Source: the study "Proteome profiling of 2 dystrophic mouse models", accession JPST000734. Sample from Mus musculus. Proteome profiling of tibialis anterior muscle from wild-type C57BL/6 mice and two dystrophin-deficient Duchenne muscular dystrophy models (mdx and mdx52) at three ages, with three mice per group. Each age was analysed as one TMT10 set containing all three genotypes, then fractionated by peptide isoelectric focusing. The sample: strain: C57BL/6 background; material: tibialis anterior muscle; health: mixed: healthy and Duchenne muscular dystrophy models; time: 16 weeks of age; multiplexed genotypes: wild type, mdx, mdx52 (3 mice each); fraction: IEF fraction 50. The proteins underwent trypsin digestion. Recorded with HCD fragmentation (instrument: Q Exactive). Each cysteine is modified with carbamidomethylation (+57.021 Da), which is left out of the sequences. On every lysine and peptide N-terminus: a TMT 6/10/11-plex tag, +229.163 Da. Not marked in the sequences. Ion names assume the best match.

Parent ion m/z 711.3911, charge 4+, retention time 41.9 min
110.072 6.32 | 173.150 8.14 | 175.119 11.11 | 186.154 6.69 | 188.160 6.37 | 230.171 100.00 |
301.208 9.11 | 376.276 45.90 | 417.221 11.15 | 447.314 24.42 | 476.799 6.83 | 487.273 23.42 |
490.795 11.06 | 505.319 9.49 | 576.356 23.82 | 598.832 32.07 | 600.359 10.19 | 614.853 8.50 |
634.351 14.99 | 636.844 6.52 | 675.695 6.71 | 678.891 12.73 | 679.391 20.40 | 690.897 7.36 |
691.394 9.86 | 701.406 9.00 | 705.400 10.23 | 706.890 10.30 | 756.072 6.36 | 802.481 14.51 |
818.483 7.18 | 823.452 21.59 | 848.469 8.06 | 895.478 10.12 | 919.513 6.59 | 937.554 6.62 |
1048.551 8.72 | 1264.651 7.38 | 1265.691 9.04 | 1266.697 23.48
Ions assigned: 376.276 (y1 +K) | 447.314 (y2 +A) | 576.356 (y3 +E) | 705.400 (y4 +E) | 818.483 (y5 +L) | 823.452 (y12^2+) | 490.795 (b4^2+) | 598.832 (b6^2+ +TD) | 634.351 (b7^2+ +A) | 690.897 (b8^2+ +I) | 756.072 (b15^3+) | 706.890 (p-NH3^4+) | 230.171 (cleaved tag) | 691.394 (b8^2+ isotope)
Peptide candidates:
* TKYETDAIQRTEELEEAK with an M+1 precursor | very likely, 90%
PTMs: only the fixed ones
Calculated monoisotopic mass: 2840.5376 Da
Cleavages seen: 9 of 17
Residues whose order the peaks leave open: T1-E4, T5-D6, Q9-E13